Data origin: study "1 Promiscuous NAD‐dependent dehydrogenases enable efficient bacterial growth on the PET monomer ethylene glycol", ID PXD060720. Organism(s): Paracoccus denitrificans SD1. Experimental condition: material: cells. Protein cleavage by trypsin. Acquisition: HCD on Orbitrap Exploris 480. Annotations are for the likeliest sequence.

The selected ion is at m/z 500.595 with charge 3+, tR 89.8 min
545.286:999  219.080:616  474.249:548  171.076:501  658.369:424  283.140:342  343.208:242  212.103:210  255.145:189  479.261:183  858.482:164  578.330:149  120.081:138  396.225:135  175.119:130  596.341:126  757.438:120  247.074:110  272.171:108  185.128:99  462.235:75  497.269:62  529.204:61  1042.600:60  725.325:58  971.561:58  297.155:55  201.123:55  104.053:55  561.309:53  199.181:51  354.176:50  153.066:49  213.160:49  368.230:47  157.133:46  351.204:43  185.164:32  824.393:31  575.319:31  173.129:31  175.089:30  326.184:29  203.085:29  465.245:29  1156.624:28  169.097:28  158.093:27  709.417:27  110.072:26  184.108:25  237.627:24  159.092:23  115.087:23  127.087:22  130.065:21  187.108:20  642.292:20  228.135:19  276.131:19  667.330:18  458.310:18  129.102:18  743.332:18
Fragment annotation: y1 175.119, y2 272.171, y3 343.208, y4 474.249, y4(2+) 237.627, y5 545.286, y6 658.369, y7 757.438, y8 858.482, y9 971.561, y10 1042.600, b2 247.074, b5 529.204, b6 642.292, b7 743.332, y1-17 158.093, y2-17 255.145, y3-17 326.184, b7-18 725.325, b8-18 824.393, a2 219.080, int(AL-28) 157.133, int(AP) 169.097, int(TV-28) 173.129, int(AM-28) 175.089, int(PN-28) 184.108, int(AL) 185.128, int(VI-28) 185.164, int(TV) 201.123, int(AM) 203.085, int(PN) 212.103, int(VI) 213.160, int(PNA) 283.140, int(PNAL) 396.225, int(PNALT) 497.269, int(PNALTV) 596.341, imm. M 104.053
Proposed sequence: DMPNALTVIAMAPR - secure
Modifications: none
Molecular formula: C64H110N18O19S2
Theoretical neutral mass: 1498.7636 Da
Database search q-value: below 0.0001
Observed mass: 1498.763 Da
Stretches of unproven order: D1-M2, P3-N4